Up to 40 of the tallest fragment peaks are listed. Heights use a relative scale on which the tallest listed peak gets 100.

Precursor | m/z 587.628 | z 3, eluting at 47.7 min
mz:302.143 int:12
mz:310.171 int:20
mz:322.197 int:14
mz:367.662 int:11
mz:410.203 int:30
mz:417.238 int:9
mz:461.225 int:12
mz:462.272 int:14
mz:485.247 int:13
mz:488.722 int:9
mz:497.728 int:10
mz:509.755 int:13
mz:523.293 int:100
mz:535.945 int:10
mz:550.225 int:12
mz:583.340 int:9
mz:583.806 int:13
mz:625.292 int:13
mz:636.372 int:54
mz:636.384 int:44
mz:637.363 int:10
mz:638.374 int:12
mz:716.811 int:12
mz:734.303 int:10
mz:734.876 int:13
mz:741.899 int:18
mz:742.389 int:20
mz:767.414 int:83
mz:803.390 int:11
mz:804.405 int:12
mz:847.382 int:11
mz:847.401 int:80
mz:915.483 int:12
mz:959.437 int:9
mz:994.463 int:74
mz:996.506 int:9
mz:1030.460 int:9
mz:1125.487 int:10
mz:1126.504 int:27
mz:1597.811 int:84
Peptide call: YDN(deam)RPSLFMLGVGYK
ID confidence: 0.90
Other contenders: none
Calculated mass: 1759.8603 Da
Backbone bonds with an ion: 9 of 14
Measured neutral mass: 1759.862 Da
Order not fixed by the main ion series: N3-R4, P5-S6, G11-G13, Y14-K15
Peak identities: y5 at 523.293, y14 at 1597.811, y7 at 767.414, b7 at 847.401, b8 at 994.463, y6 at 636.372, y2 at 310.171, y13++ at 741.899, b4 at 550.225, b6++ at 367.662, b6 at 734.303, b9 at 1125.487, b8++ at 497.728, b8-H2O++ at 488.722

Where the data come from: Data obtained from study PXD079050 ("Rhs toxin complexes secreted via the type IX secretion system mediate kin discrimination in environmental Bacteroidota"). Species: Chryseobacterium nematophagum. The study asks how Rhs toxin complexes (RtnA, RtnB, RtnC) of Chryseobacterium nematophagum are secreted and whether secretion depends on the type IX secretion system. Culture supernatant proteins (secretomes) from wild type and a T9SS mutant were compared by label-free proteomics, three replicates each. Experimental condition: material: culture supernatant (secreted proteins); genotype: wild type; time: overnight culture; extract: TCA precipitation. The protease here was trypsin. Instrument for these spectra: timsTOF HT.